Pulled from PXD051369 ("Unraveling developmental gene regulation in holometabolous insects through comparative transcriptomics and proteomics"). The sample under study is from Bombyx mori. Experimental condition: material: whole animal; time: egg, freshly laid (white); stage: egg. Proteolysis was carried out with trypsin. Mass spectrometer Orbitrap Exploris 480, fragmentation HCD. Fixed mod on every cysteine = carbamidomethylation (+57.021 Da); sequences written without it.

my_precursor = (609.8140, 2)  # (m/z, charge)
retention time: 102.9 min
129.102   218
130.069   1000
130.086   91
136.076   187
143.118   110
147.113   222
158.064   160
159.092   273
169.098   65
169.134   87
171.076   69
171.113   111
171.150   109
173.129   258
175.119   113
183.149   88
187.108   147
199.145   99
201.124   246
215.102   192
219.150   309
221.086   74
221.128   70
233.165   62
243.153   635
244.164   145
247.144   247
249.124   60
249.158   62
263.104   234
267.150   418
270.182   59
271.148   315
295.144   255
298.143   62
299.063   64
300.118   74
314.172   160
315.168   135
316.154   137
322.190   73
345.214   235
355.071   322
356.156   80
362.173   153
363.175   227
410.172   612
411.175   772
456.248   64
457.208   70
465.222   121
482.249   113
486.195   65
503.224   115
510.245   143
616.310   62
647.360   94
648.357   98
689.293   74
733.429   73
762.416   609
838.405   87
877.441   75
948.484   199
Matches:
* (+26)-MLADPSGNFIK [highly likely]
Monoisotopic mass: 1217.6114 Da | Share of listed intensity explained: 33% | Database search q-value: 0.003 | From protein: Peroxiredoxin-5 (732921, Q1HQ45) | Position in protein: 127-137 | Species: Bombyx mori | Observed mass: 1217.613 Da | Stretches of unproven order: P5-I10
Peak identities:
130.069,a1
243.153,a2
762.416,y7
271.148,b2
147.113,y1
129.102,y1-H2O
948.484,y9
158.064,b1
503.224,int(PSGNF)
130.086,y1-NH3
356.156,int(PSGN)
877.441,y8
300.118,int(DPS)
457.208,b4
616.310,int(PSGNFI)